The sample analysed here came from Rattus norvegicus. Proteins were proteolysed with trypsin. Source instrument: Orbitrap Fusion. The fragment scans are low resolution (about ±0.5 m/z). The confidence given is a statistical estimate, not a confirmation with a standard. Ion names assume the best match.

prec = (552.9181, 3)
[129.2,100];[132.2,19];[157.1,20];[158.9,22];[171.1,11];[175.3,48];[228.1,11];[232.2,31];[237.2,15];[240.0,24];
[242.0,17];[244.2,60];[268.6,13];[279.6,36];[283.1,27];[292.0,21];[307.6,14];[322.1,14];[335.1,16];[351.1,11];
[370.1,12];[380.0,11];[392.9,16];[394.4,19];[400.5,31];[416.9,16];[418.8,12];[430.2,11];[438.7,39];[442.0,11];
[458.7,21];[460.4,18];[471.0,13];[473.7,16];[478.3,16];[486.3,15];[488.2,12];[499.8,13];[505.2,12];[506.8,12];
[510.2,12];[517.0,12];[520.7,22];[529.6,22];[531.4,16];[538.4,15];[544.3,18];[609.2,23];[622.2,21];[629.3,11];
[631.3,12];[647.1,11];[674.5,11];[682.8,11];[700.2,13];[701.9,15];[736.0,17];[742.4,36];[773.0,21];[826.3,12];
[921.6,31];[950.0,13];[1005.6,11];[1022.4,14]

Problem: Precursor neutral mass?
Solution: Neutral mass = 3 × (m/z − 1.00728) = 1655.732 Da.

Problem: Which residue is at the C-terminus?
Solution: Arginine, i.e. R.

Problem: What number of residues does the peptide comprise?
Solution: A total of 14 residues.

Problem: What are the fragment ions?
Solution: y1+ +R 175.3; y2+ +G 232.2; y5+ +DC[+57.0215]D 622.2; y9++ 529.6; b4+ 486.3; b8+ or y8+ 921.6

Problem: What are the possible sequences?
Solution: LKEDLHNANDC[+57.0215]DGR [99%]

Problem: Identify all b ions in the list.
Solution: b4.

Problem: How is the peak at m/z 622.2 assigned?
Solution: The peak at m/z 622.2 comes from y5+, that is, the last 5 residues (DCDGR), charge 1+.

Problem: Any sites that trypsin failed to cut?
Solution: The sequence shows 1: after K2.

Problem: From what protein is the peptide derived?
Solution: SRSF protein kinase 1 (Srpk1, A0A9K3Y6Q8), residues 376 to 389.